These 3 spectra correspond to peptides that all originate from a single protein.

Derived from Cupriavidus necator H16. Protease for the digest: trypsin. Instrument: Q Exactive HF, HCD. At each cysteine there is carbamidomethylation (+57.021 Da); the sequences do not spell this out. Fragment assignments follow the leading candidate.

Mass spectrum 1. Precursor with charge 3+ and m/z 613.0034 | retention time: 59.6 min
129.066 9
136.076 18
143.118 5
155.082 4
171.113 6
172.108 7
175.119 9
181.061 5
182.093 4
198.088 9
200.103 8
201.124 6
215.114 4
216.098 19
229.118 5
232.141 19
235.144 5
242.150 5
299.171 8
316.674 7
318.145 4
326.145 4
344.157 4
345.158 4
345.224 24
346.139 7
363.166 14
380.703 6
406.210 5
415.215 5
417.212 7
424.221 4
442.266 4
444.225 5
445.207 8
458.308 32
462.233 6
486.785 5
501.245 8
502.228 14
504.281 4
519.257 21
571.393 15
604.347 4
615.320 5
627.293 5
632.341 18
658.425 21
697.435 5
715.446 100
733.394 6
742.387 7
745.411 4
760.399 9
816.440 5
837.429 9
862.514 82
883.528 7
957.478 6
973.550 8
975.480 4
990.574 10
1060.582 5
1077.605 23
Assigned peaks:
y1: 175.119
y2: 232.141
y3: 345.224
y4: 458.308
y5: 571.393
y6: 658.425
y7: 715.446
y8: 862.514
y9: 990.574
y10: 1077.605
b2: 200.103
b3: 363.166
b4: 462.233
b5: 519.257
b6: 632.341
b7: 760.399
y2-17: 215.114
y7-18: 697.435
y9-17: 973.550
y9-18^2: 486.785
y10-17: 1060.582
b2-18: 182.093
b3-18: 345.158
b3-17: 346.139
b4-18: 444.225
b4-17: 445.207
b5-18: 501.245
b5-17: 502.228
b6-17: 615.320
b7-18: 742.387
b9-18: 957.478
a2: 172.108
a6: 604.347
int. GL-28: 143.118
int. GL: 171.113
int. QS-18: 198.088
int. SL: 201.124
int. QS: 216.098
int. LQ: 242.150
int. GLQ: 299.171
int. QSQ-18: 326.145
int. QSQ: 344.157
Imm-Y: 136.076
Call: QAYVGLQSQFGSLLLGR - confident, 99%

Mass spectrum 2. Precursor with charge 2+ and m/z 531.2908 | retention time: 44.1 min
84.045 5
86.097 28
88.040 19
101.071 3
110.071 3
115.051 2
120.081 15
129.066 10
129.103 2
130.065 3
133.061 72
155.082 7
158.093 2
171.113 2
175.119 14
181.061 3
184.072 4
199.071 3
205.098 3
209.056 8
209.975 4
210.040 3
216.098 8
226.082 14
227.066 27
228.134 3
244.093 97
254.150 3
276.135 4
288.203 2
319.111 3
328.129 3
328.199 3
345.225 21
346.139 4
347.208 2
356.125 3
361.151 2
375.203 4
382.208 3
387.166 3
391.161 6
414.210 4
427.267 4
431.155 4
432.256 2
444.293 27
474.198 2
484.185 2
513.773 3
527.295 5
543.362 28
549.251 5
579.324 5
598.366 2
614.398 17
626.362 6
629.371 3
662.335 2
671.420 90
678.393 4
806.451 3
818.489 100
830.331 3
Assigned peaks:
y1: 175.119
y2: 288.203
y3: 345.225
y4: 444.293
y5: 543.362
y6: 614.398
y7: 671.420
y8: 818.489
b2: 244.093
b3: 391.161
y1-17: 158.093
y3-17: 328.199
y4-17: 427.267
b2-18: 226.082
b2-17: 227.066
b4-17: 431.155
a1: 88.040
a2: 216.098
int. GA: 129.066
int. AV: 171.113
int. FG: 205.098
int. GAV: 228.134
int. QF: 276.135
int. FGAV: 375.203
Imm-Q-17: 84.045
Imm-L/I: 86.097
Imm-Q: 101.071
Imm-F: 120.081
Call: DQFGAVVGLR - confident, 99%

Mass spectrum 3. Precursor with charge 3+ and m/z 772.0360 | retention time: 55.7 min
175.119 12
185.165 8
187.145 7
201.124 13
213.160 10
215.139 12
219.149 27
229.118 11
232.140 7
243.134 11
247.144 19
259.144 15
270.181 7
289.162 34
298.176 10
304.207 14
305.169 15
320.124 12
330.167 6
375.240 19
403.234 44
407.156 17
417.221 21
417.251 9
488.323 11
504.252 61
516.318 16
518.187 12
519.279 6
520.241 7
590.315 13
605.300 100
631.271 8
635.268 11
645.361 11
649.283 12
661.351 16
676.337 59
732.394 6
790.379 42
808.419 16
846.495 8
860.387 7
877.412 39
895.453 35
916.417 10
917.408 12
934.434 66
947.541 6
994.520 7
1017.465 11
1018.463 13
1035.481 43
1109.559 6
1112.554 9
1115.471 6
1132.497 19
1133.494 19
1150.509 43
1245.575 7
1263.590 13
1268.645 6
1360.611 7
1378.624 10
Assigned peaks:
y1: 175.119
y2: 232.140
y3: 289.162
y4: 417.221
y5: 504.252
y6: 605.300
y7: 676.337
y8: 790.379
y9: 877.412
y10: 934.434
y11: 1035.481
y12: 1150.509
y13: 1263.590
y14: 1378.624
b4: 403.234
b5: 516.318
b6: 645.361
b7: 732.394
y9-17: 860.387
y10-18: 916.417
y10-17: 917.408
y11-18: 1017.465
y11-17: 1018.463
y12-18: 1132.497
y13-18: 1245.575
y14-18: 1360.611
a4: 375.240
a5: 488.323
int. VL-28: 185.165
int. VL: 213.160
int. LE-28: 215.139
int. VF-28: 219.149
int. LE: 243.134
int. VF: 247.144
int. GFD: 320.124
int. LES: 330.167
int. SGFD: 407.156
y12-18 iso1: 1133.494
Call: GVFVLESGFDLDTGSNATSQGGR - confident, 99%
Likely interfering peptide: LDEVREALADVGVTGLTVTEVK/3 at m/z 772.09, with b2 229.118, y8 846.495, y9 947.541, b10 1112.554, b12 1268.645

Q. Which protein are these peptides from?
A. Porin (H16_A3402, Q0K6A1).

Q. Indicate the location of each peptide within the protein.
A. GVFVLESGFDLDTGSNATSQGGR (95-117), QAYVGLQSQFGSLLLGR (122-138), DQFGAVVGLR (378-387).

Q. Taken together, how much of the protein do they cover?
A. 50 of 390 residues; coverage 13%.